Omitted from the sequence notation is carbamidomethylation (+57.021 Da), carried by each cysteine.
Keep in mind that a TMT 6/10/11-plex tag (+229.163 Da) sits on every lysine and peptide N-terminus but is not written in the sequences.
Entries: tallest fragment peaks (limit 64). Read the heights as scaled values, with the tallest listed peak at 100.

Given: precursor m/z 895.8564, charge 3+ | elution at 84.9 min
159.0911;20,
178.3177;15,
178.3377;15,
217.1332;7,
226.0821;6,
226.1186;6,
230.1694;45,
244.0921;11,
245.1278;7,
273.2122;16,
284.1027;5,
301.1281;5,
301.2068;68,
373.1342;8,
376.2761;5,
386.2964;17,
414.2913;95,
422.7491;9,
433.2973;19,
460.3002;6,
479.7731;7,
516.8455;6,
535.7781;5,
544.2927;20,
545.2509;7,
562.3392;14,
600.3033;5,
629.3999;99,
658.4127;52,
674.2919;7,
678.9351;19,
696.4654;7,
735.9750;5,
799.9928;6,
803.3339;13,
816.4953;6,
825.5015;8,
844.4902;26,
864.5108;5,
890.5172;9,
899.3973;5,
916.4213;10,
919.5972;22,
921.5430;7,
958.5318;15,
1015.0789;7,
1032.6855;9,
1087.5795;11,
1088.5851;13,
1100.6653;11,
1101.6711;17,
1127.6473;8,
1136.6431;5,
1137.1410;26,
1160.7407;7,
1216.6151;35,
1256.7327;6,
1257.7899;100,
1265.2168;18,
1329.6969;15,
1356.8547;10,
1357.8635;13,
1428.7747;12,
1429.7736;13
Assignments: 376.2761 -> y1 +K, 433.2973 -> y2 +G, 562.3392 -> y3 +E, 919.5972 -> y4 +K, 460.3002 -> y4(2+), 1032.6855 -> y5 +I, 516.8455 -> y5(2+), 1160.7407 -> y6 +Q, 1257.7899 -> y7 +P, 629.3999 -> y7(2+), 1356.8547 -> y8 +V, 678.9351 -> y8(2+), 799.9928 -> y10(2+) +EI, 864.5108 -> y11(2+) +E, 921.5430 -> y12(2+) +N, 1136.6431 -> y15(2+) +PFW, 301.2068 -> b1 +A, 414.2913 -> b2 +L, 658.4127 -> b4 +PF, 844.4902 -> b5 +W, 958.5318 -> b6 +N, 1087.5795 -> b7 +E, 1216.6151 -> b8 +E, 1329.6969 -> b9 +I, 1428.7747 -> b10 +V, 1127.6473 -> y15-H2O(2+), 273.2122 -> a1, 386.2964 -> a2, 816.4953 -> a5, 217.1332 -> internal-PF-CO, 226.0821 -> internal-NE-H2O, 226.1186 -> internal-PQ, 244.0921 -> internal-NE, 245.1278 -> internal-PF, 301.1281 -> internal-WN, 373.1342 -> internal-NEE, 544.2927 -> internal-LPFW, 545.2509 -> internal-PFWN, 674.2919 -> internal-PFWNE, 696.4654 -> internal-PQIK, 803.3339 -> internal-PFWNEE, 825.5015 -> internal-PQIKE, 159.0911 -> imm. W, 230.1694 -> intact tag, 1088.5851 -> b7 isotope, 1357.8635 -> y8 isotope, 1429.7736 -> b10 isotope
Match: ALPFWNEEIVPQIKEGK, probability 0.99
Mods: only the fixed ones | Formula: C118[13C]12H204N25[15N]3O32 | Monoisotopic mass: 2684.5510 Da | Cleavages seen: 15 of 16 | Residues the ladder does not order: P3-F4

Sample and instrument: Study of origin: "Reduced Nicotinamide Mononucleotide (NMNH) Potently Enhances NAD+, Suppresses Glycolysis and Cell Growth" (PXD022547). The sample material stems from Homo sapiens. The sample: material: cultured cells. Digest: trypsin. Instrument: Orbitrap Fusion Lumos; fragmentation: HCD.